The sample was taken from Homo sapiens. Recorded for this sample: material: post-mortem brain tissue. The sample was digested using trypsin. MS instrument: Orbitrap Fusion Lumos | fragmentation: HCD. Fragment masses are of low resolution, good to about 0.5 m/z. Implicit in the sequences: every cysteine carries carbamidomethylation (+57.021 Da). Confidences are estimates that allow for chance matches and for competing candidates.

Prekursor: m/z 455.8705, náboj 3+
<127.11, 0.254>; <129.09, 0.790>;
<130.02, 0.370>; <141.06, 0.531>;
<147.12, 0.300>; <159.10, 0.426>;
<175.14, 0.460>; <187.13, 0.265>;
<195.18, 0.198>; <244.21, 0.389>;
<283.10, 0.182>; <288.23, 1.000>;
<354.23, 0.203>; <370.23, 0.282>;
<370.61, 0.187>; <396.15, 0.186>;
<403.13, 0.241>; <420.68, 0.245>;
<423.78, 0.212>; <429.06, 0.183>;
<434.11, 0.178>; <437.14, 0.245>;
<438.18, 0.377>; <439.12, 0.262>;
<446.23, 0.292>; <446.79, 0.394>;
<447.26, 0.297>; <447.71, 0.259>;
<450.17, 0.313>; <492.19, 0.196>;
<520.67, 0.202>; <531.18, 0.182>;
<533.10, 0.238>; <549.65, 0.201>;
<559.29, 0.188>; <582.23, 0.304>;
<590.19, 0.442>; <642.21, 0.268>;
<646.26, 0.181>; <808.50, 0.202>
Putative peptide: GENEEM[Oxidation]EKDLR
Probability correct: 0.99
Molecular formula: C53H88N16O24S | Monoisotopic mass: 1364.5878 Da | Explained intensity: 33% | Bonds covered: 7 of 10 | Protein: Laminin subunit alpha-2 (LAMA2, P24043) | Protein positions: 1763-1773 | Organism: Homo sapiens | Precursor neutral mass: 1364.590 Da | Stretches of unproven order: M6-K8
Assignments: {"159.10": "a2", "175.14": "y1", "187.13": "b2", "283.10": "b3-H2O", "288.23": "y2", "403.13": "y3", "437.14": "y10 3+", "450.17": "prec-H2O 3+", "533.10": "y8 2+", "559.29": "b5", "590.19": "y9 2+"}